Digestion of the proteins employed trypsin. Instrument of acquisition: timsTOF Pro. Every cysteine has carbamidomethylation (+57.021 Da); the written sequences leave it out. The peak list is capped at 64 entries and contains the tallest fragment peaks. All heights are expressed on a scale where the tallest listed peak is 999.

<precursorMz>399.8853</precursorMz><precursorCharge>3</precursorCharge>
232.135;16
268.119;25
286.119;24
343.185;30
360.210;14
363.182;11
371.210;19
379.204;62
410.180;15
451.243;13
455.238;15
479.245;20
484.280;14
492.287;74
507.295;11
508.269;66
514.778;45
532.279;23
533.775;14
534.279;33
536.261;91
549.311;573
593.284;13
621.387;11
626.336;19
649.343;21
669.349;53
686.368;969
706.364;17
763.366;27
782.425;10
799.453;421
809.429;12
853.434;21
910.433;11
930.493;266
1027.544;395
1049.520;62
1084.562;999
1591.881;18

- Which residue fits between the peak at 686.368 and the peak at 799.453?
  That is a gap of 113.085, so it matches leucine or isoleucine (L/I) (residue mass 113.084).

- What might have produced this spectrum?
  #1 IGPMLHGLFGR, 99%

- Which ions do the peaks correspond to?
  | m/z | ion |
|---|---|
| 232.135 | y(2) |
| 379.204 | y(3) |
| 492.287 | y(4) |
| 549.311 | y(5) |
| 686.368 | y(6) |
| 799.453 | y(7) |
| 930.493 | y(8) |
| 1027.544 | y(9) |
| 343.185 | y(9)+++ |
| 1084.562 | y(10) |
| 649.343 | b(6) |
| 706.364 | b(7) |
| 532.279 | y(5)-NH3 |
| 669.349 | y(6)-NH3 |
| 782.425 | y(7)-NH3 |
| 534.279 | y(10)-NH3++ |
| 286.119 | int. GPM |
| 455.238 | int. HGLF |
| 536.261 | int. PMLHG |